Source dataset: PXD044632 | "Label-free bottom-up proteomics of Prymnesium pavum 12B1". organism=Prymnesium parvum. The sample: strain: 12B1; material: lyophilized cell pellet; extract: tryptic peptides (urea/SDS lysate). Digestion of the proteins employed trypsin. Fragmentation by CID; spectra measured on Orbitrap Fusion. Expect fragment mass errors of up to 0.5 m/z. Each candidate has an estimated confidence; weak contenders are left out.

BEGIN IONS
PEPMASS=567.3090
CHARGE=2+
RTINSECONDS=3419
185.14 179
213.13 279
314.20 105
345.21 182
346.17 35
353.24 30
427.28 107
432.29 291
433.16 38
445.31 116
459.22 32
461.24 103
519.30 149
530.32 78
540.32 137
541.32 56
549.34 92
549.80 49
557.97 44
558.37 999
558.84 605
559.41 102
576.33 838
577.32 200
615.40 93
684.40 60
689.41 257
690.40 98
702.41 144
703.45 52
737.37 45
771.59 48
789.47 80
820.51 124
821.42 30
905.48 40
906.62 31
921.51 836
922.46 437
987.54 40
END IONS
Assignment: LVTMLGSSPTK (prob. 0.90)
Molecular formula: C49H88N12O16S
Intensity explained: 70%
Bond coverage: 8 of 10
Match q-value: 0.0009
Protein match: Cation-transporting P-type ATPase N-terminal domain-containing protein (AB1Y20_012742, A0AB34IM98)
Precursor neutral mass: 1132.603 Da
Order not shown by the fragments: L1-V2, P9-T10
Fragment ions: a2 185.14 | b2 213.13 | b3 314.20 | y3 345.21 | b4-H2O 427.28 | y4 432.29 | y4 isotope 433.16 | b4 445.31 | y9²⁺ 461.24 | y5 519.30 | a5 530.32 | b5-H2O 540.32 | b5-H2O isotope 541.32 | y6 576.33 | y6 isotope 577.32 | b6 615.40 | b7-H2O 684.40 | y7 689.41 | y7 isotope 690.40 | b7 702.41 | b7 isotope 703.45 | b8 789.47 | y8 820.51 | y8 isotope 821.42 | y9 921.51 | y9 isotope 922.46 | b10 987.54